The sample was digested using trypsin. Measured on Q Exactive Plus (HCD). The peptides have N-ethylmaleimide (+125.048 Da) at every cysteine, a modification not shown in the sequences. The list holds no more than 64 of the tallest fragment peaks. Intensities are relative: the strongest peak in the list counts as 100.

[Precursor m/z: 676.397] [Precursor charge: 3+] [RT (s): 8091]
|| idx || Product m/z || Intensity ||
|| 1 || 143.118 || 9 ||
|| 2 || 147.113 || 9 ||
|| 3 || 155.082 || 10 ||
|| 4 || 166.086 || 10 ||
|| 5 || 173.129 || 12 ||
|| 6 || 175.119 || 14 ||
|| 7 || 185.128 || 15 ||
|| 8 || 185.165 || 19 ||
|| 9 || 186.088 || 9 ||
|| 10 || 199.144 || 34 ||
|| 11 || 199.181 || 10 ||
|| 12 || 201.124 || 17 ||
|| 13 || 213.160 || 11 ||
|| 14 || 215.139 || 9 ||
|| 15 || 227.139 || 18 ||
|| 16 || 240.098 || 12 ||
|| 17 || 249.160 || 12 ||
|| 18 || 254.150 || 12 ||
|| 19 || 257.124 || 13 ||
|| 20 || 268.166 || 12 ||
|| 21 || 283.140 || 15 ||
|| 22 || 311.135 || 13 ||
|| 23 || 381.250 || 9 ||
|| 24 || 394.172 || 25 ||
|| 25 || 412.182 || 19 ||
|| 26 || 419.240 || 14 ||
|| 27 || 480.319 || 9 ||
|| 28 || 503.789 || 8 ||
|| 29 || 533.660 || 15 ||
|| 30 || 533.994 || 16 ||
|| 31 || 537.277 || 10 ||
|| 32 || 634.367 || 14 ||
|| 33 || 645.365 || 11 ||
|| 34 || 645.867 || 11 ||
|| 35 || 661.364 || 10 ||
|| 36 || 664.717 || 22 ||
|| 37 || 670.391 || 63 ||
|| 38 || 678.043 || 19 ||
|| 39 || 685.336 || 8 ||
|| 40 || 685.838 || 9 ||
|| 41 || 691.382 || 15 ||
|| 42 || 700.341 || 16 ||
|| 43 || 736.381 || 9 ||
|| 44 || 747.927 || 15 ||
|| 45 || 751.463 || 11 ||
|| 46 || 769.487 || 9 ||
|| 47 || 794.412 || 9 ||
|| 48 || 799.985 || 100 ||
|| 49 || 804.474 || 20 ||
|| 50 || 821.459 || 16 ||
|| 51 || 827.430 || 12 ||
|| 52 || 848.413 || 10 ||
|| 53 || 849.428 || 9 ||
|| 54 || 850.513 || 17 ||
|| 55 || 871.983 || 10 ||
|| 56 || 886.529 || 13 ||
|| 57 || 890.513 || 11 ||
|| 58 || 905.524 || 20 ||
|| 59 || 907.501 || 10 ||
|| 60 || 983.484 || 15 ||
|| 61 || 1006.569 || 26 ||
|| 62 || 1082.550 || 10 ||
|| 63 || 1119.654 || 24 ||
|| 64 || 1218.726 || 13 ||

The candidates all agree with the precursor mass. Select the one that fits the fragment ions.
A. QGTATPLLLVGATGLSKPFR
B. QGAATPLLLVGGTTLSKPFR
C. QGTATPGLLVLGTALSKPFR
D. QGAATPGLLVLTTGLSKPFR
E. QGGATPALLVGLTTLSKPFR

D fits best. Matches among the b and y ions: 6 for A, 10 for B, 4 for C, 14 for D and 6 for E.

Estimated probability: 0.99
Peak annotations: y15 2+ 799.985 | prec-H2O 3+ 670.391 | y9 1006.569 | y10 1119.654 | y8 905.524 | y7 804.474 | b5-NH3 412.182 | int(LV-CO) 185.165 | y16 2+ 850.513 | int(LS) 201.124 | y5 634.367 | y1 175.119 | y3 419.240 | b4-NH3 311.135 | b3 257.124 | y11 1218.726 | int(PGL) 268.166 | int(LS-CO) 173.129 | b3-NH3 240.098 | int(LV) 213.160 | b10-H2O 890.513 | y14 2+ 751.463 | int(PG) 155.082 | int(PGLLV) 480.319 | int(LT) 215.139 | int(PGLL) 381.250 | b2 186.088 | y9 2+ 503.789